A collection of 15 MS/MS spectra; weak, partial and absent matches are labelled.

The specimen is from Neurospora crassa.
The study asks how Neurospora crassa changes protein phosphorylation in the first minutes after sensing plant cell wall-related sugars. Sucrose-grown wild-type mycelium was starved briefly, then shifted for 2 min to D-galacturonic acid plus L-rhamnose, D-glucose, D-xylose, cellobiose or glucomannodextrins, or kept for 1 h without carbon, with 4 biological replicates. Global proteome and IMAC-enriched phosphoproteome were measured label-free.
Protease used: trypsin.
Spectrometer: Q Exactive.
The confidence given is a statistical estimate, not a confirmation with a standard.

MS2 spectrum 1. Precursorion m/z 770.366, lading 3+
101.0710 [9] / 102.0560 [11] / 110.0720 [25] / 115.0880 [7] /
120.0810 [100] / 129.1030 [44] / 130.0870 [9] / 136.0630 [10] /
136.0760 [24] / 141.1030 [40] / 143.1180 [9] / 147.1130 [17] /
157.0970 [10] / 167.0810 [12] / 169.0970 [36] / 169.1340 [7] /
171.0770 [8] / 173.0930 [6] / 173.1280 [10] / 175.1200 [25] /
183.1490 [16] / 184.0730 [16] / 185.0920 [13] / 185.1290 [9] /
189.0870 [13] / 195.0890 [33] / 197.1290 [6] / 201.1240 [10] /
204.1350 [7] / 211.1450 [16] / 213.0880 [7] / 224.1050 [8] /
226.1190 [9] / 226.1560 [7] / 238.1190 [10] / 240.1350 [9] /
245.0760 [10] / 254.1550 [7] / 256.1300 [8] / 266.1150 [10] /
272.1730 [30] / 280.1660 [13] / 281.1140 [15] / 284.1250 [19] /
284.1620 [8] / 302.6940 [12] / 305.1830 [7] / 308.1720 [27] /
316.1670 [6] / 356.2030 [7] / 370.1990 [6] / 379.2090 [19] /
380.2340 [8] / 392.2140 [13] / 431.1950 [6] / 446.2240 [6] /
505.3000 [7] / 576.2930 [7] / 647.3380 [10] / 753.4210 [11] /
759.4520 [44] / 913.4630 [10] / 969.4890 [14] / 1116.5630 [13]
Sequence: GHLAPPS[+79.9663]PTSPAFSETFLSGTK (leaning, 70%); alternatively GHLAPPSPTS[+79.9663]PAFSETFLSGTK (doubtful, 25%)
Species: Neurospora crassa
Neutral mass: 2308.076 Da
What each peak is (first sequence):
ion	m/z
imm. E	102.0560
imm. H	110.0720
imm. F	120.0810
y1-H2O	129.1030
y1-NH3	130.0870
y1	147.1130
b2	195.0890
int SPA-H2O	238.1190
int SPA	256.1300
y3	305.1830
b3	308.1720
int PAF	316.1670
b8-H3PO4(2+)	370.1990
b4	379.2090
y4	392.2140
y5	505.3000
y7	753.4210
y9	969.4890
y10	1116.5630

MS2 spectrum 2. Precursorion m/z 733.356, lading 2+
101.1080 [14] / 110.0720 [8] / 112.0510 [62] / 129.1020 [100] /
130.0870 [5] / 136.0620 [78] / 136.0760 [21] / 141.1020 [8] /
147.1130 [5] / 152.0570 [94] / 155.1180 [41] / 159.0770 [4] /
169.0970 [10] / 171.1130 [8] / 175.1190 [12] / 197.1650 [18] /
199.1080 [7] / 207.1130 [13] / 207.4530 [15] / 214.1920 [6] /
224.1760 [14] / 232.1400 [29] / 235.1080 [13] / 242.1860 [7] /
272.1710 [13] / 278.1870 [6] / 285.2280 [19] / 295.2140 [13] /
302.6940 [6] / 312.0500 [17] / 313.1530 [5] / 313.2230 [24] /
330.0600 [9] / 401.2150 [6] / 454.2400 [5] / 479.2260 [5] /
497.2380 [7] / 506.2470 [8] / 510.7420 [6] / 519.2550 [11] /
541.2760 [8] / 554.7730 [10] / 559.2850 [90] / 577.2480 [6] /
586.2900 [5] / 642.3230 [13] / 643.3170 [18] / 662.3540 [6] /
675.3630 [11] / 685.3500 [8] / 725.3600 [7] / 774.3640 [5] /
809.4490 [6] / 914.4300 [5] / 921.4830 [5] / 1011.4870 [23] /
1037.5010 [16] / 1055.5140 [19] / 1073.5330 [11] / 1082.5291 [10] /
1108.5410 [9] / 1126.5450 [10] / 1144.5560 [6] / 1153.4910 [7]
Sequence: KIAPTNTT[+79.9663]PTEGR (fairly confident, 95%)
Elemental formula: C58H101N18O24P
Species: Neurospora crassa
Neutral mass: 1464.697 Da
What each peak is:
ion	m/z
a1	101.1080
y1	175.1190
a2	214.1920
b2-H2O	224.1760
y2	232.1400
b2	242.1860
a3	285.2280
b3-H2O	295.2140
int PTN	313.1530
b3	313.2230
y5-H2O	541.2760
y5	559.2850
y10(2+)	577.2480
y6-H3PO4	642.3230
b8-H3PO4	809.4490
y10-H3PO4	1055.5140
y11-H3PO4	1126.5450
y10	1153.4910

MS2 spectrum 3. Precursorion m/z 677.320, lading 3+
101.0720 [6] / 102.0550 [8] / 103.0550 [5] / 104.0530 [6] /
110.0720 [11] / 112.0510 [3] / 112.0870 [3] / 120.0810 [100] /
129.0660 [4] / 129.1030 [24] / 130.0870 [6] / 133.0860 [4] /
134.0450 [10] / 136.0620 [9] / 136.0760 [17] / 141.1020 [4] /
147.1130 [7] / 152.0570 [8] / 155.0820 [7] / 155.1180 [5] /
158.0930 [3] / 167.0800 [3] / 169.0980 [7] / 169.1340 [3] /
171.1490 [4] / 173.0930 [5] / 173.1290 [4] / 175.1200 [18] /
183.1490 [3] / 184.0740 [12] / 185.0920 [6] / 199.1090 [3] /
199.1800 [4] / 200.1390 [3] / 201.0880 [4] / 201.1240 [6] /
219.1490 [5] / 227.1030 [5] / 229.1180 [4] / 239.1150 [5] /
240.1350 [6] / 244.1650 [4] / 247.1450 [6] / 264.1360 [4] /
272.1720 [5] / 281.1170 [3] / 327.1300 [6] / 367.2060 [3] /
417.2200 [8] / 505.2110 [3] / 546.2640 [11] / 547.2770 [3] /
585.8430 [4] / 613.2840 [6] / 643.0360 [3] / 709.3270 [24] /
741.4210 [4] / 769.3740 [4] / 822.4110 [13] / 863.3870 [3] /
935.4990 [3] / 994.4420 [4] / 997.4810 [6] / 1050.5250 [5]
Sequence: SLTT[+79.9663]PESAIDILYENQR (leaning, 65%); alternatively SLTTPES[+79.9663]AIDILYENQR (doubtful, 20%); alternatively SLT[+79.9663]TPESAIDILYENQR (doubtful, 15%)
Species: Neurospora crassa
Neutral mass: 2028.938 Da
What each peak is (first sequence):
ion	m/z
imm. Q	101.0720
imm. E	102.0550
imm. R-NH3	112.0870
imm. Y	136.0760
y1-NH3	158.0930
a2	173.1290
y1	175.1200
b2	201.1240
y3	417.2200
y4	546.2640
int PESAID	613.2840
y5	709.3270
b8-H3PO4	769.3740
y6	822.4110
y7	935.4990
b10-H3PO4	997.4810
y8	1050.5250

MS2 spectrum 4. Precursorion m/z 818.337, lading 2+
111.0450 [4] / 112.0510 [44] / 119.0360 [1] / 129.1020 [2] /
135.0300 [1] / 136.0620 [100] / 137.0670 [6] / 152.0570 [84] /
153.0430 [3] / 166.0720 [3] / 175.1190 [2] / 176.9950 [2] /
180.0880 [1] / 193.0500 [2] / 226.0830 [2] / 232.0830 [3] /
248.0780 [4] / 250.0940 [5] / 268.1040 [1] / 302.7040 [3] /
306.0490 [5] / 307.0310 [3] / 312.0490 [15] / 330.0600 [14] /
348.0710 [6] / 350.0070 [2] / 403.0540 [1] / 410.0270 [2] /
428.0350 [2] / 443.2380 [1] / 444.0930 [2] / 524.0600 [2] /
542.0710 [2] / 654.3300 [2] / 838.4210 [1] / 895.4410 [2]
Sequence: SNGPM[+15.9949]S[+79.9663]AGPSPNGGPGR (leaning, 65%); alternatively S[+79.9663]NGPM[+15.9949]SAGPSPNGGPGR (doubtful, 25%)
Species: Neurospora crassa
Neutral mass: 1634.659 Da
What each peak is (first sequence):
ion	m/z
y1	175.1190
y5	443.2380
y7	654.3300
y9	838.4210
y10	895.4410

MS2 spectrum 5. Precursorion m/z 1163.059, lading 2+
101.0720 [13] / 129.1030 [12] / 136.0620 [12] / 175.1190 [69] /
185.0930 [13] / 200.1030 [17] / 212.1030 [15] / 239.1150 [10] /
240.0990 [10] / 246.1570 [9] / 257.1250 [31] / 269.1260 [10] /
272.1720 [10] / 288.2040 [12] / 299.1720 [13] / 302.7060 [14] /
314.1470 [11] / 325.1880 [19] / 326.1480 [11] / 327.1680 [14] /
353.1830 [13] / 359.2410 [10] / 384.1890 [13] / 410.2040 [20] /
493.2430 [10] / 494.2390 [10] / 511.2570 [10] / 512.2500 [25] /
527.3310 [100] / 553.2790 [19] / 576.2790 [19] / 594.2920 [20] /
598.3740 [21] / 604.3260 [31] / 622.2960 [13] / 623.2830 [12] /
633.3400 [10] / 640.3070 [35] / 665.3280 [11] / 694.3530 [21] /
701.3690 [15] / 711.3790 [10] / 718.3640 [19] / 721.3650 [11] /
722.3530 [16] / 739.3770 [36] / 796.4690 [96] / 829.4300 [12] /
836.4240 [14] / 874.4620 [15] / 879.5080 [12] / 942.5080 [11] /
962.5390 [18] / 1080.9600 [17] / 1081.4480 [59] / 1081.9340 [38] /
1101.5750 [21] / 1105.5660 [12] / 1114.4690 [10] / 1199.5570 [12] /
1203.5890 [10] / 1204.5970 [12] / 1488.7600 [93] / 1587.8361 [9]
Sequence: S[+79.9663]VSAGQQVPSAQYLQQQQAAR (fairly confident, 85%)
Elemental formula: C94H154N31O36P
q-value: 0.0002
Species: Neurospora crassa
Neutral mass: 2324.103 Da
What each peak is:
ion	m/z
imm. Q	101.0720
y1	175.1190
y2	246.1570
int AGQ	257.1250
int GQQ	314.1470
int QVP	325.1880
b4-H3PO4	327.1680
b5-H3PO4	384.1890
b6-H3PO4	512.2500
b7-H3PO4	640.3070
y6	701.3690
b8-H3PO4	739.3770
y7	829.4300
b9-H3PO4	836.4240
y8	942.5080
y9	1105.5660
y13	1488.7600
y14	1587.8361

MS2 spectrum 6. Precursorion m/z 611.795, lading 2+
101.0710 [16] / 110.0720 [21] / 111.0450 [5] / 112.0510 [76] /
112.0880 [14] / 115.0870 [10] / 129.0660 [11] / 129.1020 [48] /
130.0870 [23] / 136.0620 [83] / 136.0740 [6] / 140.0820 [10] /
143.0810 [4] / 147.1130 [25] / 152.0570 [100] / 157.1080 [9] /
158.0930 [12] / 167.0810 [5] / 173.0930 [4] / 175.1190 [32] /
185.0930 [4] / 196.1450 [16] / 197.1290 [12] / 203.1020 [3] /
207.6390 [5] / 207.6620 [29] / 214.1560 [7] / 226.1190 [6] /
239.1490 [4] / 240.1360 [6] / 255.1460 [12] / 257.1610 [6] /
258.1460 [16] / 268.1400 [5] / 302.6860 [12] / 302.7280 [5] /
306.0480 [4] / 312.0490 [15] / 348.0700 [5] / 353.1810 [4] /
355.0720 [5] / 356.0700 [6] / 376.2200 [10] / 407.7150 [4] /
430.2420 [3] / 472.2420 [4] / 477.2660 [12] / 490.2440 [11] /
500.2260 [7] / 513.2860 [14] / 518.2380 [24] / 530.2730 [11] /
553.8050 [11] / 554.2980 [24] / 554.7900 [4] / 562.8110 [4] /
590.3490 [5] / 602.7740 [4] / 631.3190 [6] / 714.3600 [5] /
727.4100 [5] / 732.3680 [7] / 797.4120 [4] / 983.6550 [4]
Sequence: QISS[+79.9663]HITTQK (leaning, 70%); alternatively QIS[+79.9663]SHITTQK (doubtful, 30%)
Species: Neurospora crassa
Neutral mass: 1221.575 Da
What each peak is (first sequence):
ion	m/z
a1	101.0710
imm. H	110.0720
y1-H2O	129.1020
y1-NH3	130.0870
y1	147.1130
a2	214.1560
y2-H2O	257.1610
y2-NH3	258.1460
y3	376.2200
y4	477.2660
precursor-H3PO4(2+)	562.8110
y5	590.3490
y6	727.4100

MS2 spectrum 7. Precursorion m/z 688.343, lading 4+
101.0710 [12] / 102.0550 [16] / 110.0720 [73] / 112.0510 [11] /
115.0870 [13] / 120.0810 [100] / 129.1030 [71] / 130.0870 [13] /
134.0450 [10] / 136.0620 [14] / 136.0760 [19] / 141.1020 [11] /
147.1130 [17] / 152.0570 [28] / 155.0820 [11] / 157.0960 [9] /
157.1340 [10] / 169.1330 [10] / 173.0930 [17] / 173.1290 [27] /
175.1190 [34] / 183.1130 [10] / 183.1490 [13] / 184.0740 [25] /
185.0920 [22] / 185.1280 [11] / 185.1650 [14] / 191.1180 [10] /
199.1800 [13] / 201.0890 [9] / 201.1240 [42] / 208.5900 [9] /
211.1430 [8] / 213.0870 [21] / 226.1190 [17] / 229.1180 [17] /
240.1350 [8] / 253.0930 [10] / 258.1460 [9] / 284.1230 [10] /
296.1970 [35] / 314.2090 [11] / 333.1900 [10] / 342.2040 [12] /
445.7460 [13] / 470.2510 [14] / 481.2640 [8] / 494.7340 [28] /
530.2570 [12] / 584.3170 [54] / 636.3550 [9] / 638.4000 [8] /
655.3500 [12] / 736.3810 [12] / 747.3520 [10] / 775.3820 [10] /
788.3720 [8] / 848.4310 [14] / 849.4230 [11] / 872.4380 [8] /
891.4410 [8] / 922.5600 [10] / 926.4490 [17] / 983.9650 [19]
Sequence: LSLIPSEES[+79.9663]PSKMDFSPIKPPQSR (doubtful, 25%); alternatively LSLIPSEESPSKMDFS[+79.9663]PIKPPQSR (doubtful, 15%); alternatively LSLIPSEESPS[+79.9663]KMDFSPIKPPQSR (doubtful, 10%); alternatively LSLIPS[+79.9663]EESPSKMDFSPIKPPQSR (doubtful, 5%)
Neutral mass: 2749.343 Da
What each peak is (first sequence):
ion	m/z
imm. Q	101.0710
imm. E	102.0550
imm. F	120.0810
a2	173.1290
y1	175.1190
b2-H2O	183.1130
b2	201.1240
b3-H2O	296.1970
b3	314.2090
y5	584.3170
y8	922.5600

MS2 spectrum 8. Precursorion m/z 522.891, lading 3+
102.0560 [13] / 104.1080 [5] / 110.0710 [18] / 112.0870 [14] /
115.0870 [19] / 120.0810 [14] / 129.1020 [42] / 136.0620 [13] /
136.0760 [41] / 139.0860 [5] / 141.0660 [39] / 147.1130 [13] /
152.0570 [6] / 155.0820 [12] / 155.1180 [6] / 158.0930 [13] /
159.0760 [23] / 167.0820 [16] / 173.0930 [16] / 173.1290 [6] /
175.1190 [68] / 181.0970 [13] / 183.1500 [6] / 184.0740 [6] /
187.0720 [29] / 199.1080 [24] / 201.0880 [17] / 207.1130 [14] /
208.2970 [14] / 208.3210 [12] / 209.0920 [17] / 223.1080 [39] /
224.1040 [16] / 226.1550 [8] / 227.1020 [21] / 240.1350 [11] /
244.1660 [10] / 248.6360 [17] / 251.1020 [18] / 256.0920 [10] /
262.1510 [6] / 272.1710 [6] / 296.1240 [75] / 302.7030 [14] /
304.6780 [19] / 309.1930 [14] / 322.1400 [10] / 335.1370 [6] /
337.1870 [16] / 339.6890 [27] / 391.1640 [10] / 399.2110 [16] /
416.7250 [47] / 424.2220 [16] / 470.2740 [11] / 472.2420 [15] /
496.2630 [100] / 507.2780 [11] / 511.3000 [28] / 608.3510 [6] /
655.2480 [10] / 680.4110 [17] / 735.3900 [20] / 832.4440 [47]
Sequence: ADSYAEPGS[+79.9663]LPSHR (confident, 98%)
Elemental formula: C63H96N19O26P
Species: Neurospora crassa
Neutral mass: 1565.651 Da
What each peak is:
ion	m/z
imm. E	102.0560
imm. H	110.0710
imm. R-NH3	112.0870
imm. Y	136.0760
y1-NH3	158.0930
a2	159.0760
y1	175.1190
b2	187.0720
y4(2+)	248.6360
b3-H2O	256.0920
int SYA	322.1400
y6-H3PO4(2+)	339.6890
y3	399.2110
y8-H3PO4(2+)	416.7250
y4	496.2630
y7-H3PO4	735.3900
y8-H3PO4	832.4440

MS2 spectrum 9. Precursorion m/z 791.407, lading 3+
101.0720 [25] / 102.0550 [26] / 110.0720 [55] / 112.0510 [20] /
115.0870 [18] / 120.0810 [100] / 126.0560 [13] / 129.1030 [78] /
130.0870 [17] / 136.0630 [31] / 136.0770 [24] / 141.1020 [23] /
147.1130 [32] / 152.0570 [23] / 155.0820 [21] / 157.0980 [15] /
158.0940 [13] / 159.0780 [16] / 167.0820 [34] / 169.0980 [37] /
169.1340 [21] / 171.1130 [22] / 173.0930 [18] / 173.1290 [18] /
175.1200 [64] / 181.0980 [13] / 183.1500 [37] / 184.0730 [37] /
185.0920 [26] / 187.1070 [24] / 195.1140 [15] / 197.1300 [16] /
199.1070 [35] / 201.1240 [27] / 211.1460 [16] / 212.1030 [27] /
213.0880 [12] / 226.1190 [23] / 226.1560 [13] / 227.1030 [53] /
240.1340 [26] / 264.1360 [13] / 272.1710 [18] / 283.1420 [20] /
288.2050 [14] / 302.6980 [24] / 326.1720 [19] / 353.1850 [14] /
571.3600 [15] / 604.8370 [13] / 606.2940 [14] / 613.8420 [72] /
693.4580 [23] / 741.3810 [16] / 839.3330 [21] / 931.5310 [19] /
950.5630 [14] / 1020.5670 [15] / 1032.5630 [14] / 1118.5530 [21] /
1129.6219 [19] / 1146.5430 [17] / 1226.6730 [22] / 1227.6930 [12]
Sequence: SRSPS[+79.9663]PFPPLPPTSTATPSLVR (tentative, 45%); alternatively SRS[+79.9663]PSPFPPLPPTSTATPSLVR (doubtful, 35%); alternatively S[+79.9663]RSPSPFPPLPPTSTATPSLVR (doubtful, 10%)
Species: Neurospora crassa
Neutral mass: 2371.199 Da
What each peak is (first sequence):
ion	m/z
imm. F	120.0810
y1-NH3	158.0940
y1	175.1200
y5	571.3600
y12-H2O(2+)	604.8370
y12(2+)	613.8420
b7-H3PO4	741.3810
b7	839.3330
y9	931.5310
y10	1032.5630
y11	1129.6219
b10	1146.5430
y12	1226.6730

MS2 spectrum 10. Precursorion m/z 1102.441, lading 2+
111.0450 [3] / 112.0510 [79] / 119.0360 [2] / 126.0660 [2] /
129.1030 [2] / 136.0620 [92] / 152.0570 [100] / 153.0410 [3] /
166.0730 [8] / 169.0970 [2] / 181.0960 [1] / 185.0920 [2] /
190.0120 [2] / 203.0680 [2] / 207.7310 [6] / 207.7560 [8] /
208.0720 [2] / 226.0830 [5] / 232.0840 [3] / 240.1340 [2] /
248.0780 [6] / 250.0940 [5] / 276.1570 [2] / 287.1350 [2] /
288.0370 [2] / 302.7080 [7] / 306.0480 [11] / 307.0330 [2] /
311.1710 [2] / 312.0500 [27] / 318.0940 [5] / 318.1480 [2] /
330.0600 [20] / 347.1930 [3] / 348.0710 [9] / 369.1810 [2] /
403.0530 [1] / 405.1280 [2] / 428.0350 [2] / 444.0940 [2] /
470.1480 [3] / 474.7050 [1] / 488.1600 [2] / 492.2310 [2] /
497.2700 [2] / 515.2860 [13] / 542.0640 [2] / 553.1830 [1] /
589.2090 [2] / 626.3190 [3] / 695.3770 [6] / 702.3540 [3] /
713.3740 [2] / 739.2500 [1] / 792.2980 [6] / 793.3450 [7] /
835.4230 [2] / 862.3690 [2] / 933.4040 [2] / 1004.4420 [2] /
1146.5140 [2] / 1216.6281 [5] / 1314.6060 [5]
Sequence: SDDSTTNAPAAAAAS[+79.9663]PT[+79.9663]PAAEK (fairly confident, 90%)
Elemental formula: C83H136N24O42P2
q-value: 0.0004
Species: Neurospora crassa
Neutral mass: 2202.867 Da
What each peak is:
ion	m/z
y1-H2O	129.1030
b2	203.0680
y2	276.1570
b3	318.0940
y3	347.1930
b4	405.1280
b5-H2O	488.1600
y5-H2O	497.2700
y5	515.2860
b6-H2O	589.2090
y7-H3PO4	695.3770
b8	792.2980
y7	793.3450
y8-H3PO4	862.3690
y9-H3PO4	933.4040
y10-H3PO4	1004.4420
y12-H3PO4	1146.5140
y14-H3PO4	1314.6060

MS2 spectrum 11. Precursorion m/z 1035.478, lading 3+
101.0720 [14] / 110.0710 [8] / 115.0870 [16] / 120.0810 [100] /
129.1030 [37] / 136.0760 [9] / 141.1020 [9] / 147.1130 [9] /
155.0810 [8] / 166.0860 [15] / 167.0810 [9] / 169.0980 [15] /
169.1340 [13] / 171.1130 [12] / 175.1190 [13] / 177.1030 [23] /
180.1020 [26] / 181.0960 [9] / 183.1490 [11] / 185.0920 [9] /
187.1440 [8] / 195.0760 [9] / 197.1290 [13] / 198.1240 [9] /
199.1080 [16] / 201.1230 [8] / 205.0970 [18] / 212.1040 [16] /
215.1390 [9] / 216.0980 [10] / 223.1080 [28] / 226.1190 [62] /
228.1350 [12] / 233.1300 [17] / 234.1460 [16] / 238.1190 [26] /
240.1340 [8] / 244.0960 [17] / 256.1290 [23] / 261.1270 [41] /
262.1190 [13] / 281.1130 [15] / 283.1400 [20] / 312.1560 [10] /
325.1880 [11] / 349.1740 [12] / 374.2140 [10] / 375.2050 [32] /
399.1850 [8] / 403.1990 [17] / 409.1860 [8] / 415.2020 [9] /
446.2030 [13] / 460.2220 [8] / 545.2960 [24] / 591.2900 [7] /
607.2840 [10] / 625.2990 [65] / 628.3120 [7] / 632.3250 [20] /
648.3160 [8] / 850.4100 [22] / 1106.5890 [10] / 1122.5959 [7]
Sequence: LM[+15.9949]ITAGPGQAS[+79.9663]PAPYGQTNGFVPQPTGFGF (tentative, 45%); alternatively LM[+15.9949]ITAGPGQASPAPYGQT[+79.9663]NGFVPQPTGFGF (doubtful, 5%)
Neutral mass: 3103.412 Da
What each peak is (first sequence):
ion	m/z
imm. Q	101.0720
imm. F	120.0810
imm. Y	136.0760
y1	166.0860
b2-CH4SO	197.1290
y2-H2O	205.0970
int GPG	212.1040
y2	223.1080
int AGP	226.1190
a2	233.1300
int PTG-H2O	238.1190
int PTG	256.1290
b2	261.1270
int GFG	262.1190
int PGQ	283.1400
int VPQ	325.1880
b3	374.2140
int PTGF	403.1990
y4-H2O	409.1860
int PYGQ	446.2030
int PTGFG	460.2220
y6-H2O	607.2840
y6	625.2990
int PQPTGF	628.3120
y8	850.4100

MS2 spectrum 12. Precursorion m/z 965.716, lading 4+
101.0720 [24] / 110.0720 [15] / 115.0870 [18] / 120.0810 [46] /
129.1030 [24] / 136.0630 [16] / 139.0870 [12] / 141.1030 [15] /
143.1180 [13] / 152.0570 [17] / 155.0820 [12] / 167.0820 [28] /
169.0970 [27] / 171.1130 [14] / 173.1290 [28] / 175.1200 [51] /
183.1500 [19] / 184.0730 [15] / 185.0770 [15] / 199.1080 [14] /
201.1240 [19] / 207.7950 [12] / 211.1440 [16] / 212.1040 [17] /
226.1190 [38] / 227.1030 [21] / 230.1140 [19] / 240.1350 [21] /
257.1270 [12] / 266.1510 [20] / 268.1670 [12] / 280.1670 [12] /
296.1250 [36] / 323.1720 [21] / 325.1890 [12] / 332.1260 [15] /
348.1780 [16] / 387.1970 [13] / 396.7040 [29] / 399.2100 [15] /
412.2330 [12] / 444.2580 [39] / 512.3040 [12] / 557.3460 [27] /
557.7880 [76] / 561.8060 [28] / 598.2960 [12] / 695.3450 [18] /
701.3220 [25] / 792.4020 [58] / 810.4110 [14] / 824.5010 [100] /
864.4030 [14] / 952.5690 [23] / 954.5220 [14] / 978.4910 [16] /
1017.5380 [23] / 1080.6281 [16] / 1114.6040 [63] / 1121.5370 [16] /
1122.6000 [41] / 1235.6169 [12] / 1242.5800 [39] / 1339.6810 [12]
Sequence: KAS[+79.9663]VAQISLPSM[+15.9949]LPTSFSPYTM[+15.9949]APQPPQPPPNPDR (tentative, 55%); alternatively KASVAQIS[+79.9663]LPSM[+15.9949]LPTSFSPYTM[+15.9949]APQPPQPPPNPDR (doubtful, 25%)
Neutral mass: 3858.835 Da
What each peak is (first sequence):
ion	m/z
imm. Q	101.0720
imm. F	120.0810
y1	175.1200
b3(2+)	184.0730
int PQP	323.1720
int PSM[+15.9949]	332.1260
y6(2+)	348.1780
y3	387.1970
y7(2+)	396.7040
y10(2+)	557.7880
y5	598.2960
y6	695.3450
y7	792.4020
y12	1339.6810

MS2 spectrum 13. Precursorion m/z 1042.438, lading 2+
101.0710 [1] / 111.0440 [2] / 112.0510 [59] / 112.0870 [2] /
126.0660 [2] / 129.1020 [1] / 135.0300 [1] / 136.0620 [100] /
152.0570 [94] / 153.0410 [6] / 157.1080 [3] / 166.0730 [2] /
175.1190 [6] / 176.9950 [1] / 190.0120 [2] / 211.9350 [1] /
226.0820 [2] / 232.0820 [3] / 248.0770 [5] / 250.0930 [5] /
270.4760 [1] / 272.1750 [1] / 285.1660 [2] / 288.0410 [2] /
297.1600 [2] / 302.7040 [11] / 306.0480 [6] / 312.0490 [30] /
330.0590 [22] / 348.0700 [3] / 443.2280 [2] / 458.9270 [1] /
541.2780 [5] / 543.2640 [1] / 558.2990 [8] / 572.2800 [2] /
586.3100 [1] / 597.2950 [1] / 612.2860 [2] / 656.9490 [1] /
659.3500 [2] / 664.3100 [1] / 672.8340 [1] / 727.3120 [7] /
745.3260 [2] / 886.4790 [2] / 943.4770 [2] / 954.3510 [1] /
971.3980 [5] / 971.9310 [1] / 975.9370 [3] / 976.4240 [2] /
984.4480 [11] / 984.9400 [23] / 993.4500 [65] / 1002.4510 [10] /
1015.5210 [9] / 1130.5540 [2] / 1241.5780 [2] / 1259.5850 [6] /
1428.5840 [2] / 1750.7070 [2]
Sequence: RQGSNS[+79.9663]DEDENLTPAQSR (fairly confident, 95%)
Elemental formula: C77H127N28O38P
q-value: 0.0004
Species: Neurospora crassa
Neutral mass: 2082.861 Da
What each peak is:
ion	m/z
imm. Q	101.0710
imm. R-NH3	112.0870
y1-H2O	157.1080
y1	175.1190
b2	285.1660
y4-H2O	443.2280
y5-NH3	541.2780
b5	543.2640
y5	558.2990
b6-H3PO4	612.2860
y6	659.3500
b7-H3PO4	727.3120
y8	886.4790
b9-H3PO4	971.3980
precursor-H3PO4(2+)	993.4500
y9	1015.5210
y10	1130.5540
y11-H2O	1241.5780
y11	1259.5850
b13-H3PO4	1428.5840

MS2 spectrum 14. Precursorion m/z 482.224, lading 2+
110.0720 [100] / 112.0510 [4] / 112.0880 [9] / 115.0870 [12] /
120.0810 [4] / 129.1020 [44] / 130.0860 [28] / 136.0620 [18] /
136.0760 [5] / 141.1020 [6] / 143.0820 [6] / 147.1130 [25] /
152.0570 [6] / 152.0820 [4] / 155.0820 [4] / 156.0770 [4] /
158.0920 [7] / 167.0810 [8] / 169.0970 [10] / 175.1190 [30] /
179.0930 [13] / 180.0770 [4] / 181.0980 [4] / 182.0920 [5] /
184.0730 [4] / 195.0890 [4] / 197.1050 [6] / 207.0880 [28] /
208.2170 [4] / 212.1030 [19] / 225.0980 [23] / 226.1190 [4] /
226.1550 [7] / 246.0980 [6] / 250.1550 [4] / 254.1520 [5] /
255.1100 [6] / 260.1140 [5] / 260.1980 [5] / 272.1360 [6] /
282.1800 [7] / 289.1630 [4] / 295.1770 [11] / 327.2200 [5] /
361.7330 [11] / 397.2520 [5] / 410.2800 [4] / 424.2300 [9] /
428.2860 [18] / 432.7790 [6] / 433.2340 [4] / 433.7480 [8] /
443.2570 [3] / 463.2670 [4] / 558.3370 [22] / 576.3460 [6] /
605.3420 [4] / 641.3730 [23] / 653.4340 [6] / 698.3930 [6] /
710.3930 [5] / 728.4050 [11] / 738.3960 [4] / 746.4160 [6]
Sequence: HST[+79.9663]GLVNR (confident, 98%)
Elemental formula: C36H63N14O15P
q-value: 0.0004
Species: Neurospora crassa
Neutral mass: 962.433 Da
What each peak is:
ion	m/z
imm. H	110.0720
imm. R-NH3	112.0880
y1-NH3	158.0920
y1	175.1190
a2	197.1050
b2-H2O	207.0880
b2	225.0980
y2-NH3	272.1360
y2	289.1630
precursor-H3PO4(2+)	433.2340
y5	558.3370
y6-H3PO4	641.3730
y7-H3PO4	728.4050

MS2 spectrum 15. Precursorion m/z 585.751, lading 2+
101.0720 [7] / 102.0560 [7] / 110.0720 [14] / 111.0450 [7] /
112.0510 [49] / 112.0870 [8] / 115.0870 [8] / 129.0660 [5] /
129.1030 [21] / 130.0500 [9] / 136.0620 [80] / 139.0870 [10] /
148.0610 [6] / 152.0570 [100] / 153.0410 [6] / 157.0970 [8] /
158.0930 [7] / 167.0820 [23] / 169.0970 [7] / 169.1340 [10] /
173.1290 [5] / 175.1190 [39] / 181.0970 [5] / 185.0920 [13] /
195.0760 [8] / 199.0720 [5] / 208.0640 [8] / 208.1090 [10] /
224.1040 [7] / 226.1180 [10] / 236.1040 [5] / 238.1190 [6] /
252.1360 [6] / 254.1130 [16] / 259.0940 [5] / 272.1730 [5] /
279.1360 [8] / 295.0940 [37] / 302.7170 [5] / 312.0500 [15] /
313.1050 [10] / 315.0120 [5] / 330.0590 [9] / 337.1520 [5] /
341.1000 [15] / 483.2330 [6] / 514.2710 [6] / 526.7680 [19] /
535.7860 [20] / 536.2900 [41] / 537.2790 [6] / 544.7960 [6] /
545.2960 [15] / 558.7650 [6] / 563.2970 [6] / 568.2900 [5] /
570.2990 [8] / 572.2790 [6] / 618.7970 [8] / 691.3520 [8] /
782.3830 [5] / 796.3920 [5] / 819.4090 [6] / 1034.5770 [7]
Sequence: S[+79.9663]PSQQQRPY (tentative, 45%); alternatively SPS[+79.9663]QQQRPY (tentative, 45%)
Species: Neurospora crassa
Neutral mass: 1169.487 Da
What each peak is (first sequence):
ion	m/z
imm. Q	101.0720
imm. R-NH3	112.0870
b2-H3PO4	167.0820
b3-H3PO4	254.1130
y2	279.1360
y4	563.2970
y5	691.3520
y6	819.4090